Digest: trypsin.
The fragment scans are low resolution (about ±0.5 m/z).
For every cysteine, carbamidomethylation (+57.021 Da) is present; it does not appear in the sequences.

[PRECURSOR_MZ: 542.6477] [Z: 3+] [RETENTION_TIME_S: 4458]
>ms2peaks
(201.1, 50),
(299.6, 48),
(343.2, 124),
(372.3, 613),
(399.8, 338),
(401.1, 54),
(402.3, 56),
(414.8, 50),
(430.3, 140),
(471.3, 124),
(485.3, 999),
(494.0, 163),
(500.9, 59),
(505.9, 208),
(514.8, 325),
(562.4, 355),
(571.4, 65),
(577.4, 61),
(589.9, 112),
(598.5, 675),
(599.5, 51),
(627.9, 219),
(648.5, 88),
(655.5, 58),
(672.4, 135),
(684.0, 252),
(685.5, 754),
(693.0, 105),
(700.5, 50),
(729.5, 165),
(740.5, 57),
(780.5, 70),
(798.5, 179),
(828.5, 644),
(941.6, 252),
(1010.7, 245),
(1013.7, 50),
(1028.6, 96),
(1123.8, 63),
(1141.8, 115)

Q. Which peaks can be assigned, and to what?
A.
372.3 → y4
485.3 → y5 +I
598.5 → y6 +L
299.6 → y6++
685.5 → y7 +S
343.2 → y7++
798.5 → y8 +L
399.8 → y8++
693.0 → y14++
430.3 → b5
672.4 → b7 +LE
729.5 → b8 +G
828.5 → b9 +V
414.8 → b9++
941.6 → b10 +L
471.3 → b10++
1028.6 → b11 +S
514.8 → b11++
1141.8 → b12 +L
571.4 → b12++
627.9 → b13++ +I
201.1 → y2-NH3
780.5 → y8-H2O
589.9 → y12-H2O++
684.0 → y14-H2O++
1010.7 → b11-H2O
505.9 → b11-H2O++
1123.8 → b12-H2O
562.4 → b12-H2O++
402.3 → a5

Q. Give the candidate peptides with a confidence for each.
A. {"AGIGMLEGVLSLIPGAK": "secure, 99%"}

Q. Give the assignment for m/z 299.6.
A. At m/z 299.6 the ion is y6++, which denotes the last 6 residues (LIPGAK), charge 2+.

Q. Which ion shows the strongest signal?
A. m/z 485.3: y5, the last 5 residues (IPGAK), charge 1+.

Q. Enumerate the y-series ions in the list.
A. y4, y5, y6, y7, y8 and y14.